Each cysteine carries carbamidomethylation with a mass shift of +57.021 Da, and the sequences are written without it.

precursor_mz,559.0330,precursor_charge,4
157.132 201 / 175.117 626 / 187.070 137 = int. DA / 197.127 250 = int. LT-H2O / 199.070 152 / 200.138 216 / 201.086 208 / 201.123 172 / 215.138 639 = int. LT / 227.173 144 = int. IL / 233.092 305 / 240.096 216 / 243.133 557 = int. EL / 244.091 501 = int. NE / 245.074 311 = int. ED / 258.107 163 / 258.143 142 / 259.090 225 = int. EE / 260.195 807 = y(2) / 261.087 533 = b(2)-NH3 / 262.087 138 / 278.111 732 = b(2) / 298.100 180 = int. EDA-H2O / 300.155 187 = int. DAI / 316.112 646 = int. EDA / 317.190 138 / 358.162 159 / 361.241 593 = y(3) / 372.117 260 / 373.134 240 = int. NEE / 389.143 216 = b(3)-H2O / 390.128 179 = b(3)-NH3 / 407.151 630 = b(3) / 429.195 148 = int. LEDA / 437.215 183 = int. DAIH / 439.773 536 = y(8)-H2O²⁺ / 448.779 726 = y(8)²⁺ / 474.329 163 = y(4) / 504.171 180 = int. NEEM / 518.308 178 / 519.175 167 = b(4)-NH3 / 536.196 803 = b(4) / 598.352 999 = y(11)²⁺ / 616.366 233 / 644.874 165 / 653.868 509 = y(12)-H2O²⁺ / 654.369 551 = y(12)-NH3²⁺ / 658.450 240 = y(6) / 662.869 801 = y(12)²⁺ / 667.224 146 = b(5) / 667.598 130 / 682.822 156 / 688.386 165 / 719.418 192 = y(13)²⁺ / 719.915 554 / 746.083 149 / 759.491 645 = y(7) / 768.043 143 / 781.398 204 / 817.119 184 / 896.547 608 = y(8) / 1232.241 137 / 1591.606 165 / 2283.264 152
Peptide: YNEEMELEDAIHTAILTLK - 99%
Molecular formula: C98H157N23O34S | Theoretical neutral mass: 2232.0984 Da | Precursor mass error: +2.0 ppm | Intensity explained: 72% | Bond coverage: 13 of 18 | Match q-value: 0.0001 | Precursor neutral mass: 2232.103 Da | Order taken from the database: Y1-N2, D9-I11, A14-I15, L18-K19

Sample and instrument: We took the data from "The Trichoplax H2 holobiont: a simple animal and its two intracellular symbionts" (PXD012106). Organism(s): Trichoplax sp. H2. Conditions of this sample: material: whole animals. The protease used was trypsin. Fragment spectra were generated by HCD and measured on Q Exactive.